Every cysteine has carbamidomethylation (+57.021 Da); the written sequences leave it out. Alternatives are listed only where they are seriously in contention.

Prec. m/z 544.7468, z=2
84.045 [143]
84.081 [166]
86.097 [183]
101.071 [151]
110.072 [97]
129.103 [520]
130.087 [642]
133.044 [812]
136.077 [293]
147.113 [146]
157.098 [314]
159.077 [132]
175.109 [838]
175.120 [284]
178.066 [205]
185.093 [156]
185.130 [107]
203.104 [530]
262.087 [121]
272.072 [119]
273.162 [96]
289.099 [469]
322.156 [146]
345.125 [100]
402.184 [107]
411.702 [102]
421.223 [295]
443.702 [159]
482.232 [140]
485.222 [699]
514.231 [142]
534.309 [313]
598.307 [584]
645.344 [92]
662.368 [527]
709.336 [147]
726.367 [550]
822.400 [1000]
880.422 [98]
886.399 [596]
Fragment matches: 175.12 y1, 322.16 y2, 485.22 y3, 598.31 y4, 726.37 y5, 886.40 y6, 443.70 y6(2+), 203.10 b2, 421.22 y3-CH4SO, 534.31 y4-CH4SO, 662.37 y5-CH4SO, 709.34 y5-NH3, 822.40 y6-CH4SO, 411.70 y6-CH4SO(2+), 185.09 b2-H2O, 345.13 b3-H2O, 175.11 a2, 262.09 internal TC, 289.10 internal CQ, 402.18 internal CQL, 84.05 Q-NH3 immonium, 86.10 L/I immonium, 101.07 Q immonium, 133.04 C(cam) immonium, 136.08 Y immonium
Leading candidate: TTCQLYM(+15.99)R 0.99
PTMs: oxidation on M7
Chemical formula: C44H73N13O15S2
Monoisotopic mass: 1087.4791 Da
Precursor mass error: -0.0 ppm
Intensity explained: 76%
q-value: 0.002
Stretches of unproven order: none

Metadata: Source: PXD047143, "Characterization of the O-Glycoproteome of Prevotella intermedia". Sample: Prevotella intermedia ATCC 25611 = DSM 20706. Experimental condition: strain: ATCC 25611. Peptides were generated by digestion with trypsin. Mass spectrometer: Orbitrap Fusion Lumos.